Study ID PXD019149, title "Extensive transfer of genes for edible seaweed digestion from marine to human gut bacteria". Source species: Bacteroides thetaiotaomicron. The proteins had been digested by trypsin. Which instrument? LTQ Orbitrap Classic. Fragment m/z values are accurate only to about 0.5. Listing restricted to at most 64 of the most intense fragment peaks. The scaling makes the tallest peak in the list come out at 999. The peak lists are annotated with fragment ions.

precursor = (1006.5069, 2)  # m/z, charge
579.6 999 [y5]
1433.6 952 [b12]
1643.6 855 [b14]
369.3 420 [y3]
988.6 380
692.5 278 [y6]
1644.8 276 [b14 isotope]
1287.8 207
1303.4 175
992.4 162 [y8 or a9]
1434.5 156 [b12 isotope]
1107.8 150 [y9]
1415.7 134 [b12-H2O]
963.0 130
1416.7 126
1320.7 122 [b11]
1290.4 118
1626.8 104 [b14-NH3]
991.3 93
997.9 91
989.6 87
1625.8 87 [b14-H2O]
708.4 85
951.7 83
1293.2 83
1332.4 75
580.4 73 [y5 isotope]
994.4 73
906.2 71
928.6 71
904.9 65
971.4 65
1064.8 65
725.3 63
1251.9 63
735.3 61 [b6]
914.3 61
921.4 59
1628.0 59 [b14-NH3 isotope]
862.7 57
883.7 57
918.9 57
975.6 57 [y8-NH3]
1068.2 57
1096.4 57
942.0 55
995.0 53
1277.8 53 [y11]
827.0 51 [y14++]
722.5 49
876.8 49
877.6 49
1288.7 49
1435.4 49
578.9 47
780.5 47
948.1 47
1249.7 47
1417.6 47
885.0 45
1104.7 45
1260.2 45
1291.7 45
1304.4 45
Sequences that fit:
1. VMELM[+15.9949]DAVDNWIPLPPR: moderate
2. VM[+15.9949]ELMDAVDNWIPLPPR: very low
The fragments leave the site open.
Protein match: Elongation factor Tu (tuf, Q8A463)
Protein's organism: Bacteroides thetaiotaomicron